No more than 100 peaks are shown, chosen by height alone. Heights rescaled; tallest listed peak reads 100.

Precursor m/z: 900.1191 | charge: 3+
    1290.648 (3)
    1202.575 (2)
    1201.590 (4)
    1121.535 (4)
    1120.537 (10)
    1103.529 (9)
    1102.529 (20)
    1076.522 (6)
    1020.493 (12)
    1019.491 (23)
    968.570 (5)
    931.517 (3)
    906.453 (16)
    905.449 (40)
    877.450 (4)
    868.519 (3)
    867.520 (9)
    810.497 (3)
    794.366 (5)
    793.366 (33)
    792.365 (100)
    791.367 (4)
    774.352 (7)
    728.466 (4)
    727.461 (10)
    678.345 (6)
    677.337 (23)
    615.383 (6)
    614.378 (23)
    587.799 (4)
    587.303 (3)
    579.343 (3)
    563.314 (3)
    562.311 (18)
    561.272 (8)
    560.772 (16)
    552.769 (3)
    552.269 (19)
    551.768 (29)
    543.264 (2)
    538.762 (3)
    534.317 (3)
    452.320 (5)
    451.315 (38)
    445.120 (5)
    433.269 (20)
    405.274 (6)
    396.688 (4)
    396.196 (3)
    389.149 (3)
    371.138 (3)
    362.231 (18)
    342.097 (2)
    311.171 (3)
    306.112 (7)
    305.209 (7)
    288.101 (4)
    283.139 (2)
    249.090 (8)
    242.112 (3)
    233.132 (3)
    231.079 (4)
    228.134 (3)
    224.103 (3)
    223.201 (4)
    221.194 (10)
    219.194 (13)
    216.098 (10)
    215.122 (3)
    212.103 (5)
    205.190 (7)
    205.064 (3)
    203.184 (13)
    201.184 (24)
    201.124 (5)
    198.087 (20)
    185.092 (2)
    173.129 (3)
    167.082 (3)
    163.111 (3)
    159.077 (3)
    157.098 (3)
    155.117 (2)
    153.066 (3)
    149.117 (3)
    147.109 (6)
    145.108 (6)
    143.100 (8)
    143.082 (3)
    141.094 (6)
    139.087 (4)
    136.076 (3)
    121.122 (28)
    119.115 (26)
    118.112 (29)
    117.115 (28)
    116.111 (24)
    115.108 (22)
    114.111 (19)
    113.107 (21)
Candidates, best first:
  (itraq8)-GAEDDLNTVAAGTM(ox)TGM(ox)LYK(itraq8)	99%
Mods: an iTRAQ 8-plex tag on the N-terminus, oxidation on M14, oxidation on M17 and an iTRAQ 8-plex tag on K20; Theoretical neutral mass: 2697.3451 Da; Precursor error: -3.6 ppm; Share of listed intensity explained: 75%; Bond coverage: 13 of 19; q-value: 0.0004; Observed mass: 2697.335 Da; Order not fixed by the main ion series: V9-A10, A11-T15, G16-M17
Marked peaks:
  792.365 b5
  905.449 b6
  451.315 y1
  793.366 b5 isotope
  118.112 tag reporter
  117.115 tag reporter
  121.122 tag reporter
  119.115 tag reporter
  116.111 tag reporter
  677.337 b4
  1019.491 b7
  614.378 y2
  115.108 tag reporter
  113.107 tag reporter
  433.269 b2
  198.087 int. NT-H2O
  1102.529 b8-H2O
  114.111 tag reporter
  362.231 b1
  562.311 b3
  906.453 b6 isotope
  1020.493 b7 isotope
  727.461 y3
  216.098 int. NT
  1120.537 b8
  867.520 y5-CH4SO
  1103.529 b8-H2O isotope
  249.090 int. TM(ox)
  306.112 int. GTM(ox)
  305.209 intact tag
  774.352 b5-H2O
  615.383 y2 isotope
  678.345 b4 isotope
  405.274 a2
  452.320 y1 isotope
  201.124 int. TV
  968.570 y6-CH4SO
  794.366 b5 2nd isotope
  877.450 a6
  231.079 int. TM(ox)-H2O
  288.101 int. GTM(ox)-H2O
  1121.535 b8 isotope
  728.466 y3 isotope
  1201.590 b9-H2O
  143.082 int. AA
  534.317 a3
  810.497 y4-CH4SO
  868.519 y5-CH4SO isotope
  173.129 int. TV-CO
  1290.648 b10
  205.064 int. GM(ox)
  563.314 b3 isotope
  136.076 imm. Y
  228.134 int. LN
  159.077 int. GT
  931.517 y5
  1202.575 b9-NH3

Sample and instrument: Source species: Rattus rattus. Conditions of this sample: material: INS-1E insulinoma cells; strain: INS-1E. Proteolytic enzyme: trypsin. The instrument in this experiment was LTQ Orbitrap Velos; ions were fragmented by HCD.